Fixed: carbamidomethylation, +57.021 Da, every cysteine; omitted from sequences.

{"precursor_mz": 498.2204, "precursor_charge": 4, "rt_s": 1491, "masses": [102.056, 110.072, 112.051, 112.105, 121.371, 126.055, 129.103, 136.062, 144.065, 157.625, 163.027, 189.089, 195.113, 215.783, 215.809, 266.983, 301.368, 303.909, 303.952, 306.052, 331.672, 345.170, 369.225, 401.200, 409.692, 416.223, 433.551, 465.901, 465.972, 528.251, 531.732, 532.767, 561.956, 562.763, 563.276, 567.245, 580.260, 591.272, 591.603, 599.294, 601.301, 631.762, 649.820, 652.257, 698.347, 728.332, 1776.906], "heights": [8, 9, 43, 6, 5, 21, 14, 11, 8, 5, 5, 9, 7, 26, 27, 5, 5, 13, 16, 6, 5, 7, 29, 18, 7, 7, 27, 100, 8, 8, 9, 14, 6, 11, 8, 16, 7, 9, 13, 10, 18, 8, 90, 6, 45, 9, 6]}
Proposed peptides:
- AREGGGAEEAEDEGGDRER | fairly confident, 90%
PTMs: none; Elemental formula: C75H120N28O36; Mass error: +5.3 ppm; Backbone bonds with an ion: 7 of 18; Protein match: A-kinase anchoring protein 17A (Akap17a, A0AAA9WW07); Protein positions: 656-674; Order not fixed by the main ion series: A1-G6, E11-D12, G14-R19
Labelled peaks: y6++ = 345.170, y7++ = 409.692, y9++ = 531.732, y10++ = 567.245, y11++ = 631.762, b6 = 528.251, b7 = 599.294, b8 = 728.332, immonium E = 102.056

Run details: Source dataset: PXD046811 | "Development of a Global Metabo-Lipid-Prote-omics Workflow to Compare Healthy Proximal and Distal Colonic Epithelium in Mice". Biological source: Mus musculus. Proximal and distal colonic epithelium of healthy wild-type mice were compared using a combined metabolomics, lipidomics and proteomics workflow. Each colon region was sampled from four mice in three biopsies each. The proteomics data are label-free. Sample details: genotype: wild type; health: healthy. Proteolysis was carried out with trypsin. Data were collected with HCD fragmentation on Q Exactive HF-X.